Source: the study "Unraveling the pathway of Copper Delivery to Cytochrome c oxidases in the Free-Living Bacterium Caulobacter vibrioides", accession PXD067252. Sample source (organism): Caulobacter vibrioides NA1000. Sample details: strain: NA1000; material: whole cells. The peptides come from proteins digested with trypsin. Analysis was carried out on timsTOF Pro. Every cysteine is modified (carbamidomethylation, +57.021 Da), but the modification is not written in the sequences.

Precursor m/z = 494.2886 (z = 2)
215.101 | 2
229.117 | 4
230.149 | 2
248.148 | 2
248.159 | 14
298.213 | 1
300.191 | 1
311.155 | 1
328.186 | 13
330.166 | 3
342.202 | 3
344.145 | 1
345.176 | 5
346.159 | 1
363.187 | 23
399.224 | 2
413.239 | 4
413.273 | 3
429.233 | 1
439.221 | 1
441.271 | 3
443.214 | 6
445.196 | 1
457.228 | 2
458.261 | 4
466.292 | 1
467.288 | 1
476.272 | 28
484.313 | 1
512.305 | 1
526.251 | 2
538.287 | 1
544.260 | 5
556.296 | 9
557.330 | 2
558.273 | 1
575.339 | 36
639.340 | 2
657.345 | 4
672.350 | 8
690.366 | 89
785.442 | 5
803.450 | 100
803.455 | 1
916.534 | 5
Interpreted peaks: 248.159 (y2+ +TK), 363.187 (y3+ +D), 476.272 (y4+ +L), 575.339 (y5+ +V), 690.366 (y6+ +D), 803.450 (y7+ +L), 916.534 (y8+ +L), 298.213 (b3+ +ALL), 413.239 (b4+ +D), 512.305 (b5+ +V), 230.149 (y2-H2O+), 345.176 (y3-H2O+), 346.159 (y3-NH3+), 458.261 (y4-H2O+), 557.330 (y5-H2O+), 672.350 (y6-H2O+), 785.442 (y7-H2O+), 484.313 (a5+), 215.101 (internal-DV), 229.117 (internal-LD), 328.186 (internal-LDV), 330.166 (internal-LDT), 342.202 (internal-LLD), 429.233 (internal-VLDT), 441.271 (internal-LLDV), 443.214 (internal-DVLD)
Match: ALLDVLDTK, 0.99
Mods: none; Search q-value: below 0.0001; Protein match: Trigger factor (tig, B8GX17); Position in protein: 295-303; Taxon: Caulobacter vibrioides